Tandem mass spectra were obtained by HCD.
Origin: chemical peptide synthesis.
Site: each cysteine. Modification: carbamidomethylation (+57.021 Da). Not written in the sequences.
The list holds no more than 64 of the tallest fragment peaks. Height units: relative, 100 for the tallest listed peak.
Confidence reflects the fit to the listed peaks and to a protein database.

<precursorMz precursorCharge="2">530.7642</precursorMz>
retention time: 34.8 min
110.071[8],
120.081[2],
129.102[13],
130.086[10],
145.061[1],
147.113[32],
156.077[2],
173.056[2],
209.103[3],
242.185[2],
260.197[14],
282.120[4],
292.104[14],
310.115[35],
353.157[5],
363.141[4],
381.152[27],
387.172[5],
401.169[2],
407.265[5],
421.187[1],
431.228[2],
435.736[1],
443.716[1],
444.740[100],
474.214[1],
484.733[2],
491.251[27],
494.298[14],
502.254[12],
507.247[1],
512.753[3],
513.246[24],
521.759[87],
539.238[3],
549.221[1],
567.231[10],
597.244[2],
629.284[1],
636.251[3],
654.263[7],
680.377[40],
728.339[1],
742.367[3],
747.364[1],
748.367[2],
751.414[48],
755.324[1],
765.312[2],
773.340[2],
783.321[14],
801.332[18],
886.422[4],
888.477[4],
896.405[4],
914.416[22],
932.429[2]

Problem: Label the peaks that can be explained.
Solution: {"147.113": "y1", "260.197": "y2", "407.265": "y3", "494.298": "y4", "680.377": "y5", "751.414": "y6", "888.477": "y7", "444.740": "y7^2", "502.254": "y8^2", "173.056": "b2", "310.115": "b3", "381.152": "b4", "567.231": "b5", "654.263": "b6", "801.332": "b7", "401.169": "b7^2", "914.416": "b8", "129.102": "y1-H2O", "130.086": "y1-NH3", "242.185": "y2-H2O", "435.736": "y7-H2O^2", "292.104": "b3-H2O", "363.141": "b4-H2O", "549.221": "b5-H2O", "636.251": "b6-H2O", "783.321": "b7-H2O", "896.405": "b8-H2O", "145.061": "a2", "282.120": "a3", "353.157": "a4", "539.238": "a5", "773.340": "a7", "886.422": "a8", "521.759": "prec-H2O^2", "209.103": "internal-HA", "421.187": "internal-WSF", "110.071": "imm. H", "120.081": "imm. F"}

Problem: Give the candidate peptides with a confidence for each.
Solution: GDHAWSFLK
Confidence: 0.99

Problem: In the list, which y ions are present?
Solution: y1, y2, y3, y4, y5, y6, y7 and y8.

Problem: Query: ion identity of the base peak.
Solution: That peak, m/z 444.740, is y7^2: the last 7 residues (HAWSFLK), charge 2+.

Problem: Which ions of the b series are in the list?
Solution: b2, b3, b4, b5, b6, b7 and b8.